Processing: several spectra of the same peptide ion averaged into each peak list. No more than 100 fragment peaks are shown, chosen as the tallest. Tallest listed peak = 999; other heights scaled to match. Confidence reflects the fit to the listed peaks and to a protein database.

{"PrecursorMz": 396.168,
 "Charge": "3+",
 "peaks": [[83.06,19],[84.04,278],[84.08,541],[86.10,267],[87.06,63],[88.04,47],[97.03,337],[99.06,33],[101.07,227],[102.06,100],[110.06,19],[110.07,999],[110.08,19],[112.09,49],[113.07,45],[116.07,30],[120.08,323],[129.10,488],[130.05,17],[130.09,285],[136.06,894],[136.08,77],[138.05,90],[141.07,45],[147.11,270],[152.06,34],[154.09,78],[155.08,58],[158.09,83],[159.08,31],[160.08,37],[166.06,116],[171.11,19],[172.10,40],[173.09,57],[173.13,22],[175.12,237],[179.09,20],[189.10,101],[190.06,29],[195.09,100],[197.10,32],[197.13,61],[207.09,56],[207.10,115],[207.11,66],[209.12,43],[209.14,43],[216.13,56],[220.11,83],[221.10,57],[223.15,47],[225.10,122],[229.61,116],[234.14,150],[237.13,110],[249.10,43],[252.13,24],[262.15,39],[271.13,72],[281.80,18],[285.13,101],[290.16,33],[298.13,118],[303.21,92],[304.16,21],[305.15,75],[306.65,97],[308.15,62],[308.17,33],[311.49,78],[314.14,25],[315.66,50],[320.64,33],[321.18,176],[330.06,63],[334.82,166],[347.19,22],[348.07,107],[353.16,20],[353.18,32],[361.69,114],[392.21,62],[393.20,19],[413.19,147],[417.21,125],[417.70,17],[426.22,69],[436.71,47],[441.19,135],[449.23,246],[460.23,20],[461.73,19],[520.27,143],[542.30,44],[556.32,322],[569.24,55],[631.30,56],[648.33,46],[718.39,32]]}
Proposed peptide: S[+79.9663]FSHQAGASSK
ID confidence: 75%
Lower-ranked matches: SFS[+79.9663]HQAGASSK (20%)
The peaks do not settle the modification site.
From protein: Small ribosomal subunit protein uS7 (rpsG, P02359); Protein positions: 161-171; Species: Escherichia coli
Assignments (best match):
147.11  y1
234.14  y2
321.18  y3
392.21  y4
449.23  y5
520.27  y6
648.33  y7
393.20  y8(2+)
436.71  y9(2+)
129.10  y1-H2O
130.09  y1-NH3
216.13  y2-H2O
631.30  y7-NH3
315.66  y7-H2O(2+)
441.19  b4-H3PO4
221.10  b4-H3PO4(2+)
569.24  b5-H3PO4
285.13  b5-H3PO4(2+)
320.64  b6-H3PO4(2+)
353.16  int. SHQ
84.04  immonium Q-NH3
84.08  immonium K-NH3
101.07  immonium Q
110.07  immonium H
120.08  immonium F

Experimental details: The sample derives from Escherichia coli. For these spectra the fragmentation method was HCD.